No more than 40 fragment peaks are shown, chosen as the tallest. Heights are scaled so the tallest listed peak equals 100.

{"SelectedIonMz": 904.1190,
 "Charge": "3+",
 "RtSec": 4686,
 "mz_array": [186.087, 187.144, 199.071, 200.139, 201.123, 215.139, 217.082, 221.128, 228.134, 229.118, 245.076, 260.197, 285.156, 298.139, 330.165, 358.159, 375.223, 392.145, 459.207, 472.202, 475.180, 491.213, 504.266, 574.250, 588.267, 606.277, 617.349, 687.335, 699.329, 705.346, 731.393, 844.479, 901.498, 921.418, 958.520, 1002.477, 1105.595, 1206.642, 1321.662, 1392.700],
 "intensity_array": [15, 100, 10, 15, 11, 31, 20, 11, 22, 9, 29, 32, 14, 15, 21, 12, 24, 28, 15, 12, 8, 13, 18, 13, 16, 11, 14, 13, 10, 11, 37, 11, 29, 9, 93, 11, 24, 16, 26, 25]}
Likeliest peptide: TIDEFVDTVANIADTFGGINLEDIK (almost certain)
PTMs: none; Monoisotopic mass: 2709.3385 Da; Backbone bonds with an ion: 18 of 24; Species: Aliivibrio salmonicida; Neutral mass: 2709.335 Da
Annotated peaks: 186.087 is internal AN | 187.144 is a2 | 199.071 is internal DT-H2O | 200.139 is internal NI-CO | 201.123 is internal TV | 215.139 is b2 | 217.082 is internal DT | 228.134 is internal NI | 229.118 is internal ID | 245.076 is internal DE | 260.197 is y2 | 285.156 is internal VAN | 330.165 is b3 | 358.159 is internal IDE | 375.223 is y3 | 392.145 is internal DEF | 459.207 is b4 | 472.202 is internal NLED | 491.213 is internal DEFV | 504.266 is y4 | 588.267 is b5-H2O | 606.277 is b5 | 617.349 is y5 | 687.335 is b6-H2O | 705.346 is b6 | 731.393 is y6 | 844.479 is y7 | 901.498 is y8 | 921.418 is b8 | 958.520 is y9 | 1002.477 is b9-H2O | 1105.595 is y10 | 1206.642 is y11 | 1321.662 is y12 | 1392.700 is y13

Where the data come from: Sample origin: Aliivibrio salmonicida LFI1238. Protein digestion was performed with trypsin. Instrument = Q Exactive; fragmentation = HCD.